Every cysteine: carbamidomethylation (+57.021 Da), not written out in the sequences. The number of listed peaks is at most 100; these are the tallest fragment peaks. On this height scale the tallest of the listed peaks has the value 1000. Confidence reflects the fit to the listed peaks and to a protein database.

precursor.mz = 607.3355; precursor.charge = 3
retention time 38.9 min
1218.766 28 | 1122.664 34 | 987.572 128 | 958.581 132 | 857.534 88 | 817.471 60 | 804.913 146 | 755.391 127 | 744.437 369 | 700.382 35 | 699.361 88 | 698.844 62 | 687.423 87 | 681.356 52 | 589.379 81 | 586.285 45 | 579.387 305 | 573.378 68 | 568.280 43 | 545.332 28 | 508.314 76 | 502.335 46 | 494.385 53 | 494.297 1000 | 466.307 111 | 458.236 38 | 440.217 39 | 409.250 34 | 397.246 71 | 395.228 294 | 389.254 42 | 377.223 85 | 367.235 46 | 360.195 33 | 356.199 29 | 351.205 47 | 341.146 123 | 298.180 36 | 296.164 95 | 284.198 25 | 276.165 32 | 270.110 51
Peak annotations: 276.165 y2; 389.254 y3; 502.335 y4; 573.378 y5; 687.423 y6; 744.437 y7; 857.534 y8; 958.581 y9; 458.236 b5; 586.285 b6; 699.361 b7; 270.110 b3-H2O; 341.146 b4-H2O; 440.217 b5-H2O; 568.280 b6-H2O; 681.356 b7-H2O
Peptide call: ESAAVQIYTLGNALLTR - 99%
Mods: none
Chemical formula: C80H134N22O26
Calculated monoisotopic mass: 1818.9840 Da
Bonds covered: 11 of 16
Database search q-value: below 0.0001
Source protein: Tetratricopeptide repeat protein (MXAN_3218, Q1D7F6)
Protein positions: 110-126
Taxon: Myxococcus xanthus

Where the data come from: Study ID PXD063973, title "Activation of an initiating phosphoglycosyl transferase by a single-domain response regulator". The sample was prepared from Myxococcus xanthus DK 1622. Sample details: strain: DK1622 background; material: cells. Proteins were digested with trypsin. Spectra from Orbitrap Exploris 480, fragmentation method HCD.